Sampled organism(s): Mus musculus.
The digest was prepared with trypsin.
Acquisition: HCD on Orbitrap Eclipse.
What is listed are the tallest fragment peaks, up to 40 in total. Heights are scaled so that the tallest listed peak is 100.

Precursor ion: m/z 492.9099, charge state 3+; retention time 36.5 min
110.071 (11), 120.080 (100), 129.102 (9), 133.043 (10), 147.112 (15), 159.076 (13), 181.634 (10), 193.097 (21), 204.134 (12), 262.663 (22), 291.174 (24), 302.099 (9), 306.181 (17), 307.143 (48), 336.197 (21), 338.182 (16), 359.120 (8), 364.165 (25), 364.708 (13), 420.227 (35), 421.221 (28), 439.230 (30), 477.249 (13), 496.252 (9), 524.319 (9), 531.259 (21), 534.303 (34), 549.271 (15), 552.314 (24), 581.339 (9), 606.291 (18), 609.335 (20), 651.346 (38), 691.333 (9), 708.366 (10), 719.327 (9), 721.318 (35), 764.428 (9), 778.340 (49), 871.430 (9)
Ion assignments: 147.112: y1 +K, 307.143: y2 +C(cam), 420.227: y3 +L, 606.291: y4 +E(cam), 721.318: y5 +D, 778.340: y6 +G, 338.182: b3 +SLH, 439.230: b4 +T, 552.314: b5 +L, 871.430: b8 +FGD, 129.102: y1-18, 421.221: b4-18, 534.303: b5-18, 524.319: a5, 302.099: internal-DE(cam), 359.120: internal-GDE(cam), 110.071: imm(H), 120.080: imm(F), 133.043: imm(C(cam))
Interpretation: SLHTLFGDE(cam)LC(cam)K
Confidence: low, 45%
Lower-ranked matches: SLHTLFGD(cam)ELC(cam)K - very low, 30%; something unlisted - very low, 25%
The doubt is over which residue is modified.
Precursor neutral mass: 1475.708 Da